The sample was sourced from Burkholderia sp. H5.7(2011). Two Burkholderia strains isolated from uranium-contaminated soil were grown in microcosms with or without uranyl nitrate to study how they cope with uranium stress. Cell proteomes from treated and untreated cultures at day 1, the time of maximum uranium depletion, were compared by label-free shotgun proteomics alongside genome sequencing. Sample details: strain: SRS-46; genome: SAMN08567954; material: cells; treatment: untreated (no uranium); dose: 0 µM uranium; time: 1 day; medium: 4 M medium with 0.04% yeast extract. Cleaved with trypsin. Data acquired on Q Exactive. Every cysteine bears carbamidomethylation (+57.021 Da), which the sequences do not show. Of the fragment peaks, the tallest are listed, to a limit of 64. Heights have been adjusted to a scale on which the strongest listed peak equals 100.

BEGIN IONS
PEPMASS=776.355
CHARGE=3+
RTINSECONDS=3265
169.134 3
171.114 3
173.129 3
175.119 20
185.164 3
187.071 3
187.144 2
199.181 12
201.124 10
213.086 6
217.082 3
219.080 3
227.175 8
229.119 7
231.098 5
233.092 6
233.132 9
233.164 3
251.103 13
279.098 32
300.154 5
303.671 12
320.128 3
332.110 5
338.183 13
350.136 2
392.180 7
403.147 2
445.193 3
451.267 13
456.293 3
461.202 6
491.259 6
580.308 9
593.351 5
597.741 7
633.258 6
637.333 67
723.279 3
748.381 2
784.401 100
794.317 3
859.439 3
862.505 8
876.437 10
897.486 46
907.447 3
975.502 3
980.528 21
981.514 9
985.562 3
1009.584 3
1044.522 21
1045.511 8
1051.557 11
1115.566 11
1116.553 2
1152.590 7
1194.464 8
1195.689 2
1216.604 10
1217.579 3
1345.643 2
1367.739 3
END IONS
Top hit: YDLSEDASTETAM[Oxidation]IFGELYR - 99%
Molecular formula: C101H151N23O38S
Monoisotopic mass: 2326.0311 Da
Matched intensity: 75%
Bond coverage: 15 of 19
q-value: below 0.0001
Measured neutral mass: 2326.043 Da
Peak identities:
m/z 173.129: LS-CO internal
m/z 175.119: y1
m/z 187.071: DA internal
m/z 201.124: LS internal
m/z 213.086: TE-H2O internal
m/z 217.082: SE internal
m/z 219.080: AM[Oxidation] internal
m/z 229.119: DL internal
m/z 231.098: TE internal
m/z 251.103: a2
m/z 279.098: b2
m/z 300.154: GEL internal
m/z 320.128: TAM[Oxidation] internal
m/z 332.110: SED internal
m/z 338.183: y2
m/z 392.180: b3
m/z 403.147: SEDA internal
m/z 445.193: DLSE internal
m/z 451.267: y3
m/z 461.202: b4-H2O
m/z 580.308: y4
m/z 637.333: y5
m/z 723.279: b6
m/z 784.401: y6
m/z 794.317: b7
m/z 897.486: y7
m/z 980.528: y8-CH4SO
m/z 1044.522: y8
m/z 1051.557: y9-CH4SO
m/z 1115.566: y9
m/z 1194.464: b11-H2O
m/z 1216.604: y10
m/z 1345.643: y11